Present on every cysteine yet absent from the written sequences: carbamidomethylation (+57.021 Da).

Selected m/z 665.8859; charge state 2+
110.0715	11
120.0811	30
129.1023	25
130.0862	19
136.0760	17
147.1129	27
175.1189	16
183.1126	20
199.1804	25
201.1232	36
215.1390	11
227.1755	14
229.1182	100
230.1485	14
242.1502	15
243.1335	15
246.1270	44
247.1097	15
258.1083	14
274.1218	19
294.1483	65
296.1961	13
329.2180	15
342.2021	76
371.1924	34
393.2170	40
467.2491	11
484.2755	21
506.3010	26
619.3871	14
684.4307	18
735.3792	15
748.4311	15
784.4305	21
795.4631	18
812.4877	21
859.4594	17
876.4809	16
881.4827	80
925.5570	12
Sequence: IDLLQELLVM[+15.9949]K - 50% or IDLLQELIVM[+15.9949]K - 50%
Neutral mass: 1329.757 Da
Annotation (first sequence): 129.10 y1-H2O | 130.09 y1-NH3 | 147.11 y1 | 199.18 internal LL-CO | 201.12 a2 | 215.14 internal EL-CO | 227.18 internal LL | 229.12 b2 | 230.15 y2-CH4SO | 242.15 internal LQ | 243.13 internal EL | 247.11 internal VM[+15.9949] | 258.11 internal QE | 294.15 y2 | 329.22 y3-CH4SO | 342.20 b3 | 371.19 internal LQE | 393.22 y3 | 484.28 internal LLQE | 506.30 y4 | 619.39 y5 | 684.43 y6-CH4SO | 748.43 y6 | 812.49 y7-CH4SO | 859.46 y7-NH3 | 876.48 y7

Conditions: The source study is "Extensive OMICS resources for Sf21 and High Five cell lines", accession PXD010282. Organisms in this study: Spodoptera frugiperda and Trichoplusia ni. Cleavage enzyme: trypsin. The software merged each recognised isotope cluster into one peak at charge 1.